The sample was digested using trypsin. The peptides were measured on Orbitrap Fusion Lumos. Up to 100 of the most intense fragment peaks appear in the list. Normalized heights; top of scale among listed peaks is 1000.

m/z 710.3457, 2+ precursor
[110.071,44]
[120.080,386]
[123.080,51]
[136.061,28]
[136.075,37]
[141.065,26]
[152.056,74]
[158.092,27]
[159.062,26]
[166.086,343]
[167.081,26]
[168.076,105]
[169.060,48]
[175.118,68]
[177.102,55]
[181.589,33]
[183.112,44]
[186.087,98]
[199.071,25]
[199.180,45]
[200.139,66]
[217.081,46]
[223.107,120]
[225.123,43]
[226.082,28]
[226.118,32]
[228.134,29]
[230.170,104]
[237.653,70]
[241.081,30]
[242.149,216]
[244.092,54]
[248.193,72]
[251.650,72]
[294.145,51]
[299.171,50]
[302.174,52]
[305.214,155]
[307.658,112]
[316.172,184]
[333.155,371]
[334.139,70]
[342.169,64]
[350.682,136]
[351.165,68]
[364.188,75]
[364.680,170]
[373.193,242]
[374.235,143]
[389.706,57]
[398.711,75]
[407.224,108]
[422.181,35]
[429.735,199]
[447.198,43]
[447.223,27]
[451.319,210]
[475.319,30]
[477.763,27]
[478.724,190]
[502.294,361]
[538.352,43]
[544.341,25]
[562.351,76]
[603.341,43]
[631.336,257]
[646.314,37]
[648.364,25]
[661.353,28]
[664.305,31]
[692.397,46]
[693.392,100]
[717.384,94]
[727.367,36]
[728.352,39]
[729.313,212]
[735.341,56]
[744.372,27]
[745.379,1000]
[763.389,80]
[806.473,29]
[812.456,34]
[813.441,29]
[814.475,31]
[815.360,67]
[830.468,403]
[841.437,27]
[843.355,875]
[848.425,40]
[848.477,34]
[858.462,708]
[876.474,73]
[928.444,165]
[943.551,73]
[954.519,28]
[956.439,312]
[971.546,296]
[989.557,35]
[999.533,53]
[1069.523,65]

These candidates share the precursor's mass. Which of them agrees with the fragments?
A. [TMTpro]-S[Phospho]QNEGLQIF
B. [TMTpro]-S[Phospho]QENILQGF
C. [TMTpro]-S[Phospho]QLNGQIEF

[TMTpro]-S[Phospho]QENILQGF, labeled B. Matched b and y ions by option: 3 for A, 7 for B and 1 for C.

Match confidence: 99%
Peaks accounted for: 120.08 -> F immonium | 158.09 -> int(QG-28) | 166.09 -> y1 | 186.09 -> int(QG) | 200.14 -> int(NI-28) | 223.11 -> y2 | 226.08 -> int(EN-18) | 228.13 -> int(NI) | 242.15 -> int(LQ) | 244.09 -> int(EN) | 299.17 -> int(LQG) | 305.21 -> cleaved tag | 333.16 -> y3-18 | 334.14 -> y3-17 | 351.17 -> y3 | 447.22 -> y4-17 | 502.29 -> b2-98 | 631.34 -> b3-98 | 661.35 -> precursor-98^2 | 729.31 -> b3 | 745.38 -> b4-98 | 815.36 -> a4 | 843.36 -> b4 | 858.46 -> b5-98 | 928.44 -> a5 | 956.44 -> b5 | 971.55 -> b6-98 | 1069.52 -> b6